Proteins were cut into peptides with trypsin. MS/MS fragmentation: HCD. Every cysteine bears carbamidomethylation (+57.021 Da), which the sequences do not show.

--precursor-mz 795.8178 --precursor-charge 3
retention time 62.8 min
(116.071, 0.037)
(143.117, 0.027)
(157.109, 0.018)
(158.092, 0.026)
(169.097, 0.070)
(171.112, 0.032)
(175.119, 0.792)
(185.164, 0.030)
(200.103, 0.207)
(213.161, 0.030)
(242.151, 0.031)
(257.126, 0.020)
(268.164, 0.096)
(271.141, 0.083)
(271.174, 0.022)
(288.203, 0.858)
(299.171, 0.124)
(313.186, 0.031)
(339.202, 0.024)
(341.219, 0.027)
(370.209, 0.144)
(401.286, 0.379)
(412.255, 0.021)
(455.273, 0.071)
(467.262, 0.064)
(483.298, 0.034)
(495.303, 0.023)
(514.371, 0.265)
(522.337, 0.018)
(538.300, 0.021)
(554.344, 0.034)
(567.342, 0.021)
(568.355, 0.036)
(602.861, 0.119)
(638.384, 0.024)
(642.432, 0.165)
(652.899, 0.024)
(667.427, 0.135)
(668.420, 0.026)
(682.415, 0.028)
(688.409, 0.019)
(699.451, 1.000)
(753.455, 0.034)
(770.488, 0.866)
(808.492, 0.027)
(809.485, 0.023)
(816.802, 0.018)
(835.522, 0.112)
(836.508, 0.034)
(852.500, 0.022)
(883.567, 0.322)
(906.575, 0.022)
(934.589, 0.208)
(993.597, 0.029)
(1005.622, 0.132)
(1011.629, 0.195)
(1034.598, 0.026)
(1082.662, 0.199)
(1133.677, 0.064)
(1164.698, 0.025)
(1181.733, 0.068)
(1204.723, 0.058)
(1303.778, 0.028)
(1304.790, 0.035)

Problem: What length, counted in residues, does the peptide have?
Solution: Number of residues: 23.

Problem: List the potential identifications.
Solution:
1. VLQGRLPAVAQAVAQLAGQLLIR (99%)

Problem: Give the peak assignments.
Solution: y1 at 175.119, y2 at 288.203, y3 at 401.286, y4 at 514.371, y5 at 642.432, y6 at 699.451, y7 at 770.488, y8 at 883.567, y9 at 1011.629, y10 at 1082.662, y11 at 1181.733, b2 at 213.161, b3 at 341.219, b5 at 554.344, b6 at 667.427, b8 at 835.522, b9 at 934.589, b10 at 1005.622, b11 at 1133.677, b11^2 at 567.342, b12 at 1204.723, b12^2 at 602.861, b13 at 1303.778, b16^2 at 808.492, y1-18 at 157.109, y1-17 at 158.092, y2-17 at 271.174, y6-17 at 682.415, y7-17 at 753.455, y11-17 at 1164.698, a2 at 185.164, int(AV-28) at 143.117, int(PA) at 169.097, int(AV) at 171.112, int(AQ) at 200.103, int(LQ) at 242.151, int(AGQ) at 257.126, int(PAV) at 268.164, int(AQA) at 271.141, int(LQG) at 299.171, int(AQL) at 313.186, int(PAVA) at 339.202, int(AVAQ) at 370.209, int(VAQL) at 412.255, int(LQGR) at 455.273, int(PAVAQ) at 467.262, int(PAVAQA) at 538.300, b13 isotope at 1304.790

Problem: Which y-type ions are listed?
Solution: y1, y2, y3, y4, y5, y6, y7, y8, y9, y10 and y11.

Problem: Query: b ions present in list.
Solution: b2, b3, b5, b6, b8, b9, b10, b11, b12, b13 and b16.

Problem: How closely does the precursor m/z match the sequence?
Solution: Calculated m/z: 795.8199; error: -2.7 ppm.

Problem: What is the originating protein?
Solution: Transferrin receptor protein 2 (TFR2, Q9UP52), residues 610 to 632.